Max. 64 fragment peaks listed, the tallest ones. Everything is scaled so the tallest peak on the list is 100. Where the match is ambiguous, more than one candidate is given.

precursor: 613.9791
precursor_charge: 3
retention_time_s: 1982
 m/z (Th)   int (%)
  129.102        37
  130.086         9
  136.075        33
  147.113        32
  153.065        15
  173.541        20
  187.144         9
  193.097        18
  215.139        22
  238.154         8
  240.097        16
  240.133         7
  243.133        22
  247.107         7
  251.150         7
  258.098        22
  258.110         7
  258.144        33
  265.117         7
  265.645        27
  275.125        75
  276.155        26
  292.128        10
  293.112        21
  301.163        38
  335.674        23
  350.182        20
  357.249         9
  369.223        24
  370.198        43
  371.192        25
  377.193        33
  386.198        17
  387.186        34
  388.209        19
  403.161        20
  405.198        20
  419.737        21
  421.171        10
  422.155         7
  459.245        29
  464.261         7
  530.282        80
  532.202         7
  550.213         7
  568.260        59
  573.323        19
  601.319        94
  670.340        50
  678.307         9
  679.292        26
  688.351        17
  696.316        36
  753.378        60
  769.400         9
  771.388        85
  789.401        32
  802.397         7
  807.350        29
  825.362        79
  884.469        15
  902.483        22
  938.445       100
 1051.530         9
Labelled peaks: 129.102: y1-H2O | 130.086: y1-NH3 | 136.075: immonium Y | 147.113: y1 | 187.144: internal-TI-CO | 215.139: internal-TI | 240.097: internal-EQ-H2O | 243.133: internal-LE | 251.150: internal-HL | 258.110: internal-EQ | 258.144: y2-H2O | 265.117: internal-YE-CO | 265.645: b5++ | 275.125: b2 | 276.155: y2 | 292.128: internal-QY | 293.112: internal-YE | 301.163: b6++ | 335.674: b7-H2O++ | 370.198: b3-H2O | 371.192: internal-LEQ | 386.198: b8-H2O++ | 387.186: y3-H2O | 388.209: b3 | 403.161: internal-EQY-H2O | 405.198: y3 | 421.171: internal-EQY | 422.155: internal-YEE | 459.245: b4 | 530.282: b5 | 550.213: internal-EQYE | 568.260: y4 | 573.323: a6 | 601.319: b6 | 670.340: b7-H2O | 678.307: y5-H2O | 679.292: y5-NH3 | 688.351: b7 | 696.316: y5 | 771.388: b8-H2O | 789.401: b8 | 807.350: y6-H2O | 825.362: y6 | 884.469: b9-H2O | 902.483: b9 | 938.445: y7 | 1051.530: y8
Hits:
* HHLAAASTILEQYEEK | 0.99
Modified residues: none | Chemical formula: C81H126N22O27 | Mass error: -0.4 ppm | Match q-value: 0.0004

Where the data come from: Digestion protease: trypsin. What were the spectra measured on? Orbitrap Fusion.